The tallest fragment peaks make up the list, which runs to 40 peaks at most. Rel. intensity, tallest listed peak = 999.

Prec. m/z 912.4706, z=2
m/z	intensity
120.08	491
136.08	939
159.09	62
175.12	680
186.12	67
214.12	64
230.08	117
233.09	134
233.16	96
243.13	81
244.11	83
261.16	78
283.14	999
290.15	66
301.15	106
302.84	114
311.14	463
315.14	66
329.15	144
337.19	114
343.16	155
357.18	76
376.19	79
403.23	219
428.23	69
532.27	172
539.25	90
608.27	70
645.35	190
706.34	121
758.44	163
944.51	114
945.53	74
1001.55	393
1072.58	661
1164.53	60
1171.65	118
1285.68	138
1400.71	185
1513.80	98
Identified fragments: {"y1 +R": 175.12, "y2 +D": 290.15, "y3 +L": 403.23, "y4 +E": 532.27, "y5 +L": 645.35, "y6 +I": 758.44, "y7 +W": 944.51, "y8 +G": 1001.55, "y9 +A": 1072.58, "y10 +V": 1171.65, "y11 +N": 1285.68, "y12 +D": 1400.71, "y13 +L": 1513.80, "b2 +YF": 311.14, "b4 +LD": 539.25, "a2": 283.14, "internal-NV-CO": 186.12, "internal-NV": 214.12, "internal-DN": 230.08, "internal-FL-CO": 233.16, "internal-LE": 243.13, "internal-GW": 244.11, "internal-FL": 261.16, "internal-AGW": 315.14, "internal-DNV": 329.15, "internal-LDN": 343.16, "internal-FLD": 376.19, "internal-AGWI": 428.23, "immonium F": 120.08, "immonium Y": 136.08, "immonium W": 159.09}
Candidate sequences:
#1 YFLDNVAGWILELDR | 99%
Modifications: none | Calculated monoisotopic mass: 1822.9254 Da | Mass error: +0.7 ppm | Matched intensity: 89% | Bonds covered: 13 of 14 | Source protein: Energy-dependent translational throttle protein EttA (ettA, B4EY48) | Species: Proteus mirabilis | Order taken from the database: Y1-F2

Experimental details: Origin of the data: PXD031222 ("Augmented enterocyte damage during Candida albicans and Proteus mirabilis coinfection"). The study's record names Candida albicans and Proteus mirabilis HI4320. Sample details: strain: HI4320; medium: KBM cell culture medium; treatment: none (unconditioned medium); time: 5 h. Enzyme: trypsin. Acquired on Q Exactive HF.